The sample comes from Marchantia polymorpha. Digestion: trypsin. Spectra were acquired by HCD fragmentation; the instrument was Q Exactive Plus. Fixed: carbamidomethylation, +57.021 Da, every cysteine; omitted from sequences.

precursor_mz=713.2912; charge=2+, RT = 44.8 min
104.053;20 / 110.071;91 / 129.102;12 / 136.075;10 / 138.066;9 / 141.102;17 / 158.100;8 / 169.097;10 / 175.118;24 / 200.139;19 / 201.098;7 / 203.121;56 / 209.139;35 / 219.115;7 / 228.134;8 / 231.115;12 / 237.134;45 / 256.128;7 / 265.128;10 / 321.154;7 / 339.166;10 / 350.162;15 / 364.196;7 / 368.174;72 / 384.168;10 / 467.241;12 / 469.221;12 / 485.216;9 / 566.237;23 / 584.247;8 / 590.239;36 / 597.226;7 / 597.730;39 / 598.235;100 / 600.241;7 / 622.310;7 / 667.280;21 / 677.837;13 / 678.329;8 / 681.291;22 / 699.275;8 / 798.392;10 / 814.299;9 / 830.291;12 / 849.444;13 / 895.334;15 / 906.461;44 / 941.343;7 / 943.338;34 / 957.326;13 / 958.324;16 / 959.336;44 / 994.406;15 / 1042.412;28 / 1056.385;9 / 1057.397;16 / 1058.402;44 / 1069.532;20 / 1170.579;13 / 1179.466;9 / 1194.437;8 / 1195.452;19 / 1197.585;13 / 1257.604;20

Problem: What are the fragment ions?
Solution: y1 +R (175.12); y3 +M[Oxidation]Y (485.22); y4 +D (600.24); y6 +DD (830.29); y7 +E (959.34); y8 +V (1058.40); y9 +H (1195.45); y9^2+ (598.24); b2 +MV (231.12); b3 +H (368.17); b4 +V (467.24); y2-NH3 (321.15); y7-CH4SO (895.33); y8-CH4SO (994.41); y9-CH4SO^2+ (566.24); b3-H2O (350.16); a2 (203.12); parent-CH4SO^2+ (681.29); internal VH-CO (209.14); internal VH (237.13); M immonium (104.05); H immonium (110.07); Y immonium (136.08)

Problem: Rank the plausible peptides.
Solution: MVHVEDDDM[Oxidation]YR
Probability correct: 99%